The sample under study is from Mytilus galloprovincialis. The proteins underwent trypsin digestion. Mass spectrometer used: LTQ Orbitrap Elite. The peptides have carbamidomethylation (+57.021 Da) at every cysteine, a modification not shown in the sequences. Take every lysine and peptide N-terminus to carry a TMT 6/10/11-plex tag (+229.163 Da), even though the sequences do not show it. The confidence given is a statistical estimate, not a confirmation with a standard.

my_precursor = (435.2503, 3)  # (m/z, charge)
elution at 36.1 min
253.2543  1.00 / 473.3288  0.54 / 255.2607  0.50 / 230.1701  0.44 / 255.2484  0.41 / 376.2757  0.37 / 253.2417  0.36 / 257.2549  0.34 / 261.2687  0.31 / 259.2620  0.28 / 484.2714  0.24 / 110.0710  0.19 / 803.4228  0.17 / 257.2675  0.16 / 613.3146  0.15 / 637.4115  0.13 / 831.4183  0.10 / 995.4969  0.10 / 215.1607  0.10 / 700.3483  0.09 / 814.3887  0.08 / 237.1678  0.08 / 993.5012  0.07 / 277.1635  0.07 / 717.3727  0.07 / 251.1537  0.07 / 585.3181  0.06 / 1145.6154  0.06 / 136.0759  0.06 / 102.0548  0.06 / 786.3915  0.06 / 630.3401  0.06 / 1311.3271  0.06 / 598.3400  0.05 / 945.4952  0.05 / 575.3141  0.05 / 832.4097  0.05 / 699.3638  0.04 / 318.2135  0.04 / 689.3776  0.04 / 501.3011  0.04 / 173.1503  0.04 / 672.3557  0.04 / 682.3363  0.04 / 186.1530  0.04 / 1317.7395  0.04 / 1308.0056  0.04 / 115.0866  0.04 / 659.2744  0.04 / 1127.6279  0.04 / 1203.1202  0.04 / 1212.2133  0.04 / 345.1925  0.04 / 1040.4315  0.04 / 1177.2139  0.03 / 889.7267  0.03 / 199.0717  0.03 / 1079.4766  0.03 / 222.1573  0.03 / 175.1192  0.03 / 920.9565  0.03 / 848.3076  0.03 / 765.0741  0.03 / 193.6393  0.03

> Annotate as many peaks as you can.
  376.2757 y1
  473.3288 y2
  237.1678 y2++
  193.6393 b1++
  501.3011 b2
  251.1537 b2++
  630.3401 b3
  717.3727 b4
  831.4183 b5
  484.2714 b2-NH3
  613.3146 b3-NH3
  699.3638 b4-H2O
  700.3483 b4-NH3
  814.3887 b5-NH3
  689.3776 a4
  803.4228 a5
  102.0548 imm(E)
  230.1701 cleaved tag

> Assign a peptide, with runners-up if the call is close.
{"RDESNPK": 0.99}

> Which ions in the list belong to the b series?
b1, b2, b3, b4 and b5.

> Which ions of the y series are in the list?
y1 and y2.

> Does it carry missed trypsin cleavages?
1; cleavage was missed after R1.